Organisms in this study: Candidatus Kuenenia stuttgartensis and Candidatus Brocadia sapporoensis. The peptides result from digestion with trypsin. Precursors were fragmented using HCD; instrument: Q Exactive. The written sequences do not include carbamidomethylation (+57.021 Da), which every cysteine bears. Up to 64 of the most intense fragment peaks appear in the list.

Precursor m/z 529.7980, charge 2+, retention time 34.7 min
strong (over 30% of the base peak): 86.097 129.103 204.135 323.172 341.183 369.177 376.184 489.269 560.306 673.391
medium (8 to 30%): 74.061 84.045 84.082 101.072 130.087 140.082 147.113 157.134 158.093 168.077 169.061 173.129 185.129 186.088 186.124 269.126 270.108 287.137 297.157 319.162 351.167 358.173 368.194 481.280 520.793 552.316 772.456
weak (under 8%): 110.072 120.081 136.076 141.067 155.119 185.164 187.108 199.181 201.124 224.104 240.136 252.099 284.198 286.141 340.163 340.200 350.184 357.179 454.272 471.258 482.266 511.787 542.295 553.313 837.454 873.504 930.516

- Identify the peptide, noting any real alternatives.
  1) QGTVIALGDGK (0.99)

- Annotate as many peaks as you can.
  y1 +K	147.113
y2 +G	204.135
y3 +D	319.162
y4 +G	376.184
y5 +L	489.269
y6 +A	560.306
y7 +I	673.391
y8 +V	772.456
y9 +T	873.504
b2 +QG	186.088
b3 +T	287.137
y1-H2O	129.103
y1-NH3	130.087
y2-H2O	186.124
y2-NH3	187.108
y4-H2O	358.173
y5-H2O	471.258
y6-H2O	542.295
b2-H2O	168.077
b2-NH3	169.061
b3-H2O	269.126
b3-NH3	270.108
b4-H2O	368.194
b4-NH3	369.177
b5-H2O	481.280
b5-NH3	482.266
b6-H2O	552.316
b9-H2O	837.454
a1	101.072
a2	158.093
precursor-H2O++	520.793
int(IA-CO)	157.134
int(TV-CO)	173.129
int(IA)	185.129
int(TV)	201.124
int(VIA)	284.198
int(LGD)	286.141
int(ALGD)	357.179
imm T	74.061
imm Q-NH3	84.045
imm K-NH3	84.082
imm L/I	86.097

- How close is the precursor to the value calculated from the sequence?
  theoretical_mz=529.7957; error=+4.4 ppm.